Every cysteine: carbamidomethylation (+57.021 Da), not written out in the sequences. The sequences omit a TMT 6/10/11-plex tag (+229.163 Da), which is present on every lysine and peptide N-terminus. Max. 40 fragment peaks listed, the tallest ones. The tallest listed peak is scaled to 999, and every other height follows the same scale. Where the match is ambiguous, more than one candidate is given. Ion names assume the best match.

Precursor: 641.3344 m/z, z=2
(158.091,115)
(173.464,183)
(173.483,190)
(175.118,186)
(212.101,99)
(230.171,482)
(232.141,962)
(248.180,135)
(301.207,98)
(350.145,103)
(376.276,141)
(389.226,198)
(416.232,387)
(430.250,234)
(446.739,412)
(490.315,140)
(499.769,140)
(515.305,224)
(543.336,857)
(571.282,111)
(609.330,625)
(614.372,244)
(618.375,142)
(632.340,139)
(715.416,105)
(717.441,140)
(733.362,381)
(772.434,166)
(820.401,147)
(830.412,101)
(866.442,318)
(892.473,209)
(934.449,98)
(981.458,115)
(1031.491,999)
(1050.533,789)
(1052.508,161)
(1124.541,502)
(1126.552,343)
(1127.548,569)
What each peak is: 175.118 (y(1)), 232.141 (y(2)), 866.442 (y(8)), 981.458 (y(9)), 301.207 (b(1)), 416.232 (b(2)), 515.305 (b(3)), 614.372 (b(4)), 715.416 (b(5)), 772.434 (b(6)), 1050.533 (b(8)), 158.091 (y(1)-NH3), 632.340 (precursor-H2O(2+)), 230.171 (whole tag)
Top hit: ADVVTGYDGR, near certain
Modified residues: only the fixed ones
Molecular formula: C52[13C]4H89N14[15N]O19
Bonds covered: 8 of 9
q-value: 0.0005
Organism: Chlamydomonas reinhardtii
Residues whose order the peaks leave open: Y7-D8

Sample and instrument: The biological material was derived from Chlamydomonas reinhardtii. Sample conditions: material: extracellular vesicles from culture medium. Digested with trypsin. The measurements used Orbitrap Fusion as the mass spectrometer and HCD for fragmentation.